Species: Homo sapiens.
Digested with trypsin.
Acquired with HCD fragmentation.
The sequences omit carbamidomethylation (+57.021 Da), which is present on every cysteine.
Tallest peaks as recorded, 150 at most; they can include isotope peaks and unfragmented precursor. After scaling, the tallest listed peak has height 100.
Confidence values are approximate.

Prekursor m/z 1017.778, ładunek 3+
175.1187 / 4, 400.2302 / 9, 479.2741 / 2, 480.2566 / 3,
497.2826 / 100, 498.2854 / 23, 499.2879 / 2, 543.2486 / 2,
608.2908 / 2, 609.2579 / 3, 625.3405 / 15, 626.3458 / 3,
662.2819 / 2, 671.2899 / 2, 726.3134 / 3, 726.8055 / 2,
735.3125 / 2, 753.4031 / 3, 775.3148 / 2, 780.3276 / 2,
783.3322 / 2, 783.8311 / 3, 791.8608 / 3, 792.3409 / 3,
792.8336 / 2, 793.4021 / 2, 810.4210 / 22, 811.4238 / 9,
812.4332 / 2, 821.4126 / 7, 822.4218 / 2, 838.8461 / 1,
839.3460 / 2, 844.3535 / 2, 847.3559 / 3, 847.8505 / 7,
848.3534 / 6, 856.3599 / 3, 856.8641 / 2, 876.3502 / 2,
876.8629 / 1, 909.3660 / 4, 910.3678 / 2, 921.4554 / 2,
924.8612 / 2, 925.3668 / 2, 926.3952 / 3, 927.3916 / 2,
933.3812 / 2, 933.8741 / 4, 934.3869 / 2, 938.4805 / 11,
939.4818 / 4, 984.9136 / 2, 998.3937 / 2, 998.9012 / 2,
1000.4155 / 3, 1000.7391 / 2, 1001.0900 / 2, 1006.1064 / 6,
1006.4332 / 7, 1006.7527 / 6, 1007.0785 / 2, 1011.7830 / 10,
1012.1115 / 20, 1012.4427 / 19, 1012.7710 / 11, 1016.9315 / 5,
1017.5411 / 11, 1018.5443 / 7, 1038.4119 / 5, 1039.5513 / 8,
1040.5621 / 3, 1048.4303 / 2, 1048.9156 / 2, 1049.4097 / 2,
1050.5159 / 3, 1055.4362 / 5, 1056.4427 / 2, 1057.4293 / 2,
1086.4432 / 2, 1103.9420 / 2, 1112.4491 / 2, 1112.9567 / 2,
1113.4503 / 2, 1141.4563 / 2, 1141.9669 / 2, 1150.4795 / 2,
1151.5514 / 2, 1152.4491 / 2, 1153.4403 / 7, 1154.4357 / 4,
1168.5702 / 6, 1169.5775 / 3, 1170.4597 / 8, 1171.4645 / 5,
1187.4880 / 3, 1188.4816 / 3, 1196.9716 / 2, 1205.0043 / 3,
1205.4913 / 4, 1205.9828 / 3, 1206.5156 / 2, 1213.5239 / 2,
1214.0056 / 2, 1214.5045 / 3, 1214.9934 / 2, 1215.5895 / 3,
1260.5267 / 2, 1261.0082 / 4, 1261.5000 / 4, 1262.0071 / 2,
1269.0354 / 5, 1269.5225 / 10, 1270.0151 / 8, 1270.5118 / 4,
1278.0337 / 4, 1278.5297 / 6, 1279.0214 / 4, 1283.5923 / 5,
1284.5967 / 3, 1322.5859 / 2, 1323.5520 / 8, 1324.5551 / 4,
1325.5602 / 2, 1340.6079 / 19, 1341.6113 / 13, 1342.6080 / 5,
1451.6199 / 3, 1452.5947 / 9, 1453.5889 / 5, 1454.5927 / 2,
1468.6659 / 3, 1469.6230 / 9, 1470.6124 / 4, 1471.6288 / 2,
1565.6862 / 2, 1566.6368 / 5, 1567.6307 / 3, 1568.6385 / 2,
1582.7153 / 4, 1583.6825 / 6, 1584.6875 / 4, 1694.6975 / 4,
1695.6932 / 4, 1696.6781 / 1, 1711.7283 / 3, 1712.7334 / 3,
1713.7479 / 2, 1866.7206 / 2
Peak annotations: 175.1187 y1 +R; 400.2302 y3 +PQ; 497.2826 y4 +P; 625.3405 y5 +Q; 753.4031 y6 +Q; 810.4210 y7 +G; 938.4805 y8 +Q; 1168.5702 y10 +ET; 1283.5923 y11 +D; 1340.6079 y12 +G; 1468.6659 y13 +Q; 1582.7153 y14 +N; 791.8608 y14++; 1213.5239 y21++; 926.3952 b8; 1055.4362 b9 +E; 1170.4597 b10 +D; 1469.6230 b12 +K(ac)E; 735.3125 b12++; 792.3409 b13++ +N; 1711.7283 b14 +Q; 856.3599 b14++; 1057.4293 b18++; 1214.0056 b21++ +QGQ; 1278.0337 b22++ +Q; 479.2741 y4-H2O; 480.2566 y4-NH3; 793.4021 y7-NH3; 921.4554 y8-NH3; 1151.5514 y10-NH3; 1565.6862 y14-NH3; 609.2579 b5-NH3; 780.3276 b7-NH3; 909.3660 b8-NH3; 1038.4119 b9-NH3; 1152.4491 b10-H2O; 1153.4403 b10-NH3; 1323.5520 b11-NH3; 662.2819 b11-NH3++; 1451.6199 b12-H2O; 1452.5947 b12-NH3; 726.3134 b12-H2O++; 726.8055 b12-NH3++; 1566.6368 b13-NH3; 783.3322 b13-H2O++; 1694.6975 b14-NH3; 847.3559 b14-H2O++; 847.8505 b14-NH3++; 876.3502 b15-NH3++; 1866.7206 b16-NH3; 933.3812 b16-H2O++; 933.8741 b16-NH3++; 998.3937 b17-NH3++; 1048.4303 b18-H2O++; 1048.9156 b18-NH3++; 1112.4491 b19-H2O++; 1141.4563 b20-NH3++; 1205.0043 b21-H2O++; 1205.4913 b21-NH3++; 1269.0354 b22-H2O++; 1269.5225 b22-NH3++; 1011.7830 prec-H2O+++; 498.2854 y4 M+1; 499.2879 y4 M+2; 626.3458 y5 M+1; 783.8311 b13-H2O++ M+1; 811.4238 y7 M+1; 812.4332 y7 M+2; 848.3534 b14-NH3++ M+1; 856.8641 b14++ M+1; 910.3678 b8-NH3 M+1; 927.3916 b8 M+1; 939.4818 y8 M+1; 998.9012 b17-NH3++ M+1; 1012.1115 prec-H2O+++ M+1; 1012.4427 prec-H2O+++ M+2; 1012.7710 prec-H2O+++ M+3; 1049.4097 b18-NH3++ M+1; 1056.4427 b9 M+1; 1112.9567 b19-H2O++ M+1; 1113.4503 b19-H2O++ M+2; 1141.9669 b20-NH3++ M+1; 1154.4357 b10-NH3 M+1; 1169.5775 y10 M+1; 1171.4645 b10 M+1; 1205.9828 b21-NH3++ M+1; 1214.5045 b21++ M+1; 1270.0151 b22-NH3++ M+1; 1270.5118 b22-NH3++ M+2; 1278.5297 b22++ M+1; 1279.0214 b22++ M+2; 1284.5967 y11 M+1; 1324.5551 b11-NH3 M+1; 1325.5602 b11-NH3 M+2; 1341.6113 y12 M+1; 1342.6080 y12 M+2; 1453.5889 b12-NH3 M+1; 1454.5927 b12-NH3 M+2; 1567.6307 b13-NH3 M+1; 1568.6385 b13-NH3 M+2; 1695.6932 b14-NH3 M+1; 1712.7334 b14 M+1; 1713.7479 b14 M+2
Possible identities:
1. QPREDGNEEDK(ac)ENQGDETQGQQPPQR, secure, 99%
Intensity explained: 80%; Bond coverage: 16 of 25; Source protein: Y-box-binding protein 1 (YBX1, P67809); Position in protein: 254-279; Protein's organism: Homo sapiens; Residues the ladder does not order: Q1-D5, G6-E8, K11-E12, E17-T18, P24-Q25